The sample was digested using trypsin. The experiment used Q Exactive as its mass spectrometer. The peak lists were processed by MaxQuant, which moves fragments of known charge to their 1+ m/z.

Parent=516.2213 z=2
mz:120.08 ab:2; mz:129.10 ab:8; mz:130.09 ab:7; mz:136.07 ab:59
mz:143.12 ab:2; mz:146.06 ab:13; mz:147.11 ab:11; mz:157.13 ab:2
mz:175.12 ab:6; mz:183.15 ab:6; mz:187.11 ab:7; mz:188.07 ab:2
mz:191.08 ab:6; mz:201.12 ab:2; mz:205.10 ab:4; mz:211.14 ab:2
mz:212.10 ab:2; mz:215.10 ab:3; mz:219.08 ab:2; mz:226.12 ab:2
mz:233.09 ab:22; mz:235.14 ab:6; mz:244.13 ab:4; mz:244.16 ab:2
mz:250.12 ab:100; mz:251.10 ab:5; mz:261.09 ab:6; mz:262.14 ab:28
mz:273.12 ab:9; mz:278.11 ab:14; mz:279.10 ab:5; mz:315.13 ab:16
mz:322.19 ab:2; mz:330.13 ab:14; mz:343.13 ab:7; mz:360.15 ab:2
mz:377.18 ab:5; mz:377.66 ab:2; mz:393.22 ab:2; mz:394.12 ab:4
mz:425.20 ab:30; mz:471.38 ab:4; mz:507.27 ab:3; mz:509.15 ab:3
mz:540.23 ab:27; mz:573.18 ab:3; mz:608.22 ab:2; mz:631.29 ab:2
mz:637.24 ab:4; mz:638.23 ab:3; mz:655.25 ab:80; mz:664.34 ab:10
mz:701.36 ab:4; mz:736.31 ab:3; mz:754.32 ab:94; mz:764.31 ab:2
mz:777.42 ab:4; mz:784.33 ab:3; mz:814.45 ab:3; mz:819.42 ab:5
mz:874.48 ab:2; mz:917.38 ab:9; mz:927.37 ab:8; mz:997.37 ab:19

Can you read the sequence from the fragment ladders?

For the precursor at m/z 516.2213 in charge state 2+, the neutral mass is 1030.428 Da.

y ions, from the C-terminus, starting at water plus a proton (19.018):
y1 147.11: +128.09 = K
y2 262.14: +115.03 = D
y3 425.20: +163.06 = Y
y4 540.23: +115.03 = D
y5 655.25: +115.02 = D
y6 754.32: +99.07 = V
y7 917.38: +163.06 = Y
MH+ - last y ion: 114.06 = N

b series | from N-terminus | start H+ (1.007):
b2 278.11: +277.10 = a gap that fits N + Y (order open)
b3 377.18: +99.07 = V

Peptide matched to the spectrum: NYVDDYDK, computed mass 1030.424 Da.

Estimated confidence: firm
Peak annotations: {"129.10": "y1-H2O", "130.09": "y1-NH3", "136.07": "imm(Y)", "147.11": "y1", "187.11": "VD-CO internal", "215.10": "VD internal", "244.13": "y2-H2O", "250.12": "a2", "251.10": "DY-CO internal", "261.09": "b2-NH3", "262.14": "y2", "278.11": "b2", "279.10": "DY internal", "330.13": "VDD internal", "360.15": "b3-NH3", "377.18": "b3", "377.66": "y6^2", "394.12": "DDY internal", "425.20": "y3", "509.15": "DDYD internal", "540.23": "y4", "637.24": "y5-H2O", "638.23": "y5-NH3", "655.25": "y5", "736.31": "y6-H2O", "754.32": "y6", "917.38": "y7"}